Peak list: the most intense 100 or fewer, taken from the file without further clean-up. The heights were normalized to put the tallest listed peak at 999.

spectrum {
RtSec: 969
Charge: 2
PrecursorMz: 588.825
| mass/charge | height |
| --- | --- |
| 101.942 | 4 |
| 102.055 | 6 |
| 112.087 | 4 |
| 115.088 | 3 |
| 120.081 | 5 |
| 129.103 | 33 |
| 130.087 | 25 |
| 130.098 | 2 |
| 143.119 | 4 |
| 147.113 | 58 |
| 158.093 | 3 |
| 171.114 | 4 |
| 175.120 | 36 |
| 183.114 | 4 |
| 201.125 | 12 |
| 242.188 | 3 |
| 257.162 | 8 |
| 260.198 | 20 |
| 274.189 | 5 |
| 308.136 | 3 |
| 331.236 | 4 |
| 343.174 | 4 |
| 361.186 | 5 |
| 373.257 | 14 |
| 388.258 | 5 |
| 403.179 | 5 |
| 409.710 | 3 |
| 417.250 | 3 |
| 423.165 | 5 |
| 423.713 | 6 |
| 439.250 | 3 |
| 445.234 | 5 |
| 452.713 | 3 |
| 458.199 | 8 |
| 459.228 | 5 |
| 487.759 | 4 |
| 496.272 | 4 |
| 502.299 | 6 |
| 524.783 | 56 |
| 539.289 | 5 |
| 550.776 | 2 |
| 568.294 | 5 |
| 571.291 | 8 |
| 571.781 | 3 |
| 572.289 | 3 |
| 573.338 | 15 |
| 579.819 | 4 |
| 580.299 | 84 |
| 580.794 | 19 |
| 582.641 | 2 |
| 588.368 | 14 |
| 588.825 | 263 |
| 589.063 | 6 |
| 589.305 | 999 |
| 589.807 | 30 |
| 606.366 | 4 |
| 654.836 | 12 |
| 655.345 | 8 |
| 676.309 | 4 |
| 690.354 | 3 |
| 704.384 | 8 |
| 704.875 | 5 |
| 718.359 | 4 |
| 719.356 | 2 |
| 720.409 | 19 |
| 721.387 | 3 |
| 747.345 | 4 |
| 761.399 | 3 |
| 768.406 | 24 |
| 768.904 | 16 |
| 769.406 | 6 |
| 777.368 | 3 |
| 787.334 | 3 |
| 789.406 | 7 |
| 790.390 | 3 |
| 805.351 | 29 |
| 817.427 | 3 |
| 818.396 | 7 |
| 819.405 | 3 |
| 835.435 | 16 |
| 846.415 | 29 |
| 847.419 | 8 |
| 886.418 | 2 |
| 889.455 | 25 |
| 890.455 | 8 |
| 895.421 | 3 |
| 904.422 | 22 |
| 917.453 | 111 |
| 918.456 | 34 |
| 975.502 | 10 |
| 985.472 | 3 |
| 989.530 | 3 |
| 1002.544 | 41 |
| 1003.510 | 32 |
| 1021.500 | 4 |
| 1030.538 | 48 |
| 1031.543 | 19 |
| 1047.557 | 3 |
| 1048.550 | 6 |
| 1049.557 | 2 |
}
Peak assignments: y1+ = 147.113, y2+ = 260.198, y3+ = 331.236, y4+ = 388.258, y6+ = 606.366, y7+ = 721.387, y8++ = 439.250, y10++ = 539.289, b2+ = 171.114, b5+ = 571.291, b6+ = 718.359, b7+ = 789.406, b8+ = 846.415, b8++ = 423.713, b9+ = 917.453, b9++ = 459.228, b10+ = 1030.538, y1-H2O+ = 129.103, y1-NH3+ = 130.087, y2-H2O+ = 242.188, a2+ = 143.119, a7+ = 761.399, a9+ = 889.455, a10+ = 1002.544, prec-H2O++ = 579.819, prec++ = 588.825, immonium E = 102.055, immonium R-NH3 = 112.087, immonium F = 120.081, b5+ isotope = 572.289, b6+ isotope = 719.356, b8+ isotope = 847.419, a9+ isotope = 890.455, b9+ isotope = 918.456, b10+ isotope = 1031.543
Best candidate: VAERDFAGAIK [99%]
Molecular formula: C52H85N15O16; Monoisotopic mass: 1175.6299 Da; Intensity explained: 33%; Cleavages seen: 10 of 10; Order not shown by the fragments: none

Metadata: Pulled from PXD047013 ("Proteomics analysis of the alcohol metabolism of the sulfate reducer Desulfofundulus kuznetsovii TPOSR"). Sample organism: Desulfofundulus sp. TPOSR. Proteolytic enzyme: trypsin. MS instrument: Orbitrap Exploris 480 | fragmentation: HCD.